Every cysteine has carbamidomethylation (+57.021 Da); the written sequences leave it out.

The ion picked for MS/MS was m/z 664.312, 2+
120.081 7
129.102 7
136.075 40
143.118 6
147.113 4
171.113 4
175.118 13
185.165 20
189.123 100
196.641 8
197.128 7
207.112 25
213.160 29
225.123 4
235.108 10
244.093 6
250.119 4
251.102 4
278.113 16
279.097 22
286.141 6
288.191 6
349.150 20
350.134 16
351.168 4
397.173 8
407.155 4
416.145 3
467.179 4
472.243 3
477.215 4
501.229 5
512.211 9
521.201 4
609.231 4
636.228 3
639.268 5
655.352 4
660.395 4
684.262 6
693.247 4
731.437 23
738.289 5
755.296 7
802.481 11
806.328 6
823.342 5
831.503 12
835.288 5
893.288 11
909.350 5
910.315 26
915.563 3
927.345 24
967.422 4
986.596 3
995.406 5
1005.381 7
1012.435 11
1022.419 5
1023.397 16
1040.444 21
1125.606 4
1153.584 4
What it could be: {"AYNYNEDGIVLG": "almost certain"}
Formula: C59H86N14O21
Bond coverage: 7 of 11
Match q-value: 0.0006
Source protein: Pyrroloquinoline quinone-dependent pyranose dehydrogenase beta-propeller domain-containing protein (SMACR_09305, A0A8S8ZWW0)
Taxon: Sordaria macrospora
Termini: one end was not made by the enzyme
Stretches of unproven order: A1-Y2, N5-E6, D7-G8, L11-G12
Ions assigned:
* 136.08 = imm. Y
* 171.11 = y2-H2O
* 185.17 = internal-IV-CO
* 189.12 = y2
* 207.11 = a2
* 213.16 = internal-IV
* 235.11 = b2
* 244.09 = internal-NE
* 250.12 = internal-YN-CO
* 278.11 = internal-YN
* 286.14 = internal-DGI
* 288.19 = y3
* 349.15 = b3
* 407.16 = internal-YNE
* 512.21 = b4
* 521.20 = internal-NYNE
* 609.23 = b5-NH3
* 755.30 = b6
* 910.32 = b8-NH3
* 927.35 = b8
* 1022.42 = b9-H2O
* 1023.40 = b9-NH3

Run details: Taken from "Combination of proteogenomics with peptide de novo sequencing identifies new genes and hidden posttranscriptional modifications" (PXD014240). Origin (species): Sordaria macrospora. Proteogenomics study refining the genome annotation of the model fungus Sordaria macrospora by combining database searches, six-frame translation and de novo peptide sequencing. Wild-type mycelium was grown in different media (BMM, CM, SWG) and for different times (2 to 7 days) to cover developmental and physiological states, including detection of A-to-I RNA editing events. Conditions of this sample: strain: R19027 (wild type); genotype: wild type; genome: PRJNA391581; material: mycelium; time: 7 days; medium: BMM liquid medium; method: trypsin digestion, pH 8. Protease used: trypsin.